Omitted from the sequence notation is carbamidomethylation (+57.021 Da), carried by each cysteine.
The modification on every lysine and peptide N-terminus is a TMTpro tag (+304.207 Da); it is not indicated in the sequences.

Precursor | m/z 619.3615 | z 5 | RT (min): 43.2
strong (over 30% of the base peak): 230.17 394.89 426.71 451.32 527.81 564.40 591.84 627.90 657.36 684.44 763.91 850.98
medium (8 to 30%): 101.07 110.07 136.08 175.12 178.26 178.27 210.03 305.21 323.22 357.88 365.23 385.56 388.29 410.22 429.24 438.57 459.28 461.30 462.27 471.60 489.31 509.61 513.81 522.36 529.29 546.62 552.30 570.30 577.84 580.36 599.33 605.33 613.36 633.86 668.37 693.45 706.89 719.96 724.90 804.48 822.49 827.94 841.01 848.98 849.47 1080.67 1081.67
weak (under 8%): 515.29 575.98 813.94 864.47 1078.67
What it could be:
- RTVQQHQMVNQALKEEIK: near certain
Mods: only the fixed ones
Calculated mass: 3091.7746 Da
Precursor error: -1.1 ppm
Matched intensity: 56%
Backbone bonds with an ion: 13 of 17
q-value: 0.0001
From protein: BolA-like protein 3 (Bola3, Q8CEI1)
Location: 79-96
Organism: Mus musculus
Stretches of unproven order: R1-Q5
What each peak is: 451.32: y1 +K, 564.40: y2 +I, 693.45: y3 +E, 822.49: y4 +E, 627.90: y5^2 +K, 684.44: y6^2 +L, 719.96: y7^2 +A, 841.01: y9^2 +NQ, 459.28: b5^2, 527.81: b6^2 +H, 591.84: b7^2 +Q, 394.89: b7^3, 657.36: b8^2 +M, 438.57: b8^3, 706.89: b9^2 +V, 471.60: b9^3, 763.91: b10^2 +N, 509.61: b10^3, 827.94: b11^2 +Q, 552.30: b11^3, 575.98: b12^3 +A, 804.48: y4-H2O, 101.07: imm Q, 110.07: imm H, 305.21: tag ion

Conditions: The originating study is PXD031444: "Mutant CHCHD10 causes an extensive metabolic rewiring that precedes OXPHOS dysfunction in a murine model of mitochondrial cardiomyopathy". Taxon: Mus musculus. Heart tissue was minced, homogenized and lysed in 9 M urea, 50 mM Tris pH 8 with phosphatase and protease inhibitors. LC-MS/MS was run on an Orbitrap Fusion Lumos. The sample: material: heart. enzyme=trypsin. Tandem mass spectra were obtained on Orbitrap Fusion Lumos by means of HCD fragmentation.